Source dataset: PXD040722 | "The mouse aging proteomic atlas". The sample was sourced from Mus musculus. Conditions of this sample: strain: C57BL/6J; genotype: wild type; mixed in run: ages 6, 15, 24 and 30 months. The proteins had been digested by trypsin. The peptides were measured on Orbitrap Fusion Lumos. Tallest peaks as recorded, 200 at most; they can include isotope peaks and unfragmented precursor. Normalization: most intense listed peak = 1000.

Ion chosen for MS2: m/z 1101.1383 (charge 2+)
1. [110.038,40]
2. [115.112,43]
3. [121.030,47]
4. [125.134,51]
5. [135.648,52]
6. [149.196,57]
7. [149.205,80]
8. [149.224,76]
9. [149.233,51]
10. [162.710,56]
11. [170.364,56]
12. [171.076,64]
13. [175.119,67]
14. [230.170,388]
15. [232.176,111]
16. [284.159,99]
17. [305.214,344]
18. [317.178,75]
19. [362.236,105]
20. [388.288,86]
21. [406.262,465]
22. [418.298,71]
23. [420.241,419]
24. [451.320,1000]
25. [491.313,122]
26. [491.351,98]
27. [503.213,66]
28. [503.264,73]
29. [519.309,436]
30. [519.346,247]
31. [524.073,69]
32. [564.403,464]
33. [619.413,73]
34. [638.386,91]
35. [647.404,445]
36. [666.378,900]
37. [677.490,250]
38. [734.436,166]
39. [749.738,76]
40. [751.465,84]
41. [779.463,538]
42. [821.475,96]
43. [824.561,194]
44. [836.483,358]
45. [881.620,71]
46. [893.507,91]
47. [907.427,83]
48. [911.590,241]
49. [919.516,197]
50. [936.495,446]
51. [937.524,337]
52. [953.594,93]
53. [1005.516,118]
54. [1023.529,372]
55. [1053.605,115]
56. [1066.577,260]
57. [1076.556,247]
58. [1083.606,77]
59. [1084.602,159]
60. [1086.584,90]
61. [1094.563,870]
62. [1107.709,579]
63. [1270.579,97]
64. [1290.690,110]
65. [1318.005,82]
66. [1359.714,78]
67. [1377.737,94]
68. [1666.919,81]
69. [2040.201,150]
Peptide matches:
  (+304.21)-TLQSSDSAPVSFLLK(+304.21): 99%
Molecular formula: C87[13C]14H167N19[15N]4O30 | Calculated monoisotopic mass: 2200.2600 Da | Error: +0.9 ppm | Cleavages seen: 13 of 14 | Taxon: Mus musculus | Measured neutral mass: 2200.262 Da
Fragment matches:
internal-PVS 284.159
whole tag 305.214
b1 406.262
y1 451.320
a2 491.351
b2 519.346
y2 564.403
a3 619.413
b3 647.404
y3 677.490
b4 734.436
b5 821.475
y4 824.561
y5 911.590
b6 936.495
b7-H2O 1005.516
b7 1023.529
a8 1066.577
b8-H2O 1076.556
b8 1094.563
y7 1107.709
b10 1290.690
b11-H2O 1359.714